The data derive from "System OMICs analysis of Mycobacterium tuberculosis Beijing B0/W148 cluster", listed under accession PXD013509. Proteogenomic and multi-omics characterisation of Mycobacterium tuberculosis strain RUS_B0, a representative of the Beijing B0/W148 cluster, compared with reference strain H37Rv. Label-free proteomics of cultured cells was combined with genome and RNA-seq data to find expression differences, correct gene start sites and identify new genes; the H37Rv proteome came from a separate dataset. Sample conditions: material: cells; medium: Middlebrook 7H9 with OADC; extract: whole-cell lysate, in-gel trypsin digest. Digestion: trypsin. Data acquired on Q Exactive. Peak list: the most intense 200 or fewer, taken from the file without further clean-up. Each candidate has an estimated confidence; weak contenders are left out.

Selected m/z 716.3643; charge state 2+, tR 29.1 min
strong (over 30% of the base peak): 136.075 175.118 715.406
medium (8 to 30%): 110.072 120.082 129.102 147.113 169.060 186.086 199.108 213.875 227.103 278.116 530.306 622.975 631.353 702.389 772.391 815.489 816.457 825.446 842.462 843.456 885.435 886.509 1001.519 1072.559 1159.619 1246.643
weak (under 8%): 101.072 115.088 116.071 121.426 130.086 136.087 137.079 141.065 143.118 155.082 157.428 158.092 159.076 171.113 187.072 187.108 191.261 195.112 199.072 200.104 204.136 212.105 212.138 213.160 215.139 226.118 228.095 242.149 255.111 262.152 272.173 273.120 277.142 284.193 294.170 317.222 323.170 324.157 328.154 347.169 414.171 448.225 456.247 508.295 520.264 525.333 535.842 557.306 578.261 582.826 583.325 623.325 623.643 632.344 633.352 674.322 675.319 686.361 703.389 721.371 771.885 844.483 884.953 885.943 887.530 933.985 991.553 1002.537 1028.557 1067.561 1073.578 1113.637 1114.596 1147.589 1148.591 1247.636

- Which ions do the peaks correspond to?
  175.12 -> y1; 530.31 -> y4; 631.35 -> y5; 702.39 -> y6; 815.49 -> y7; 886.51 -> y8; 1001.52 -> y9; 1072.56 -> y10; 1159.62 -> y11; 1246.64 -> y12; 186.09 -> b2; 273.12 -> b3; 169.06 -> b2-17; 255.11 -> b3-18; 158.09 -> a2; 101.07 -> immonium Q; 703.39 -> y6 13C; 1247.64 -> y12 13C

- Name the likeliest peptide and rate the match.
  GQSSADAIATLQNR (99%)

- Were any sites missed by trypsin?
  No, none.

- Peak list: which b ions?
  b2 and b3.

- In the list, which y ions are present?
  y1, y4, y5, y6, y7, y8, y9, y10, y11 and y12.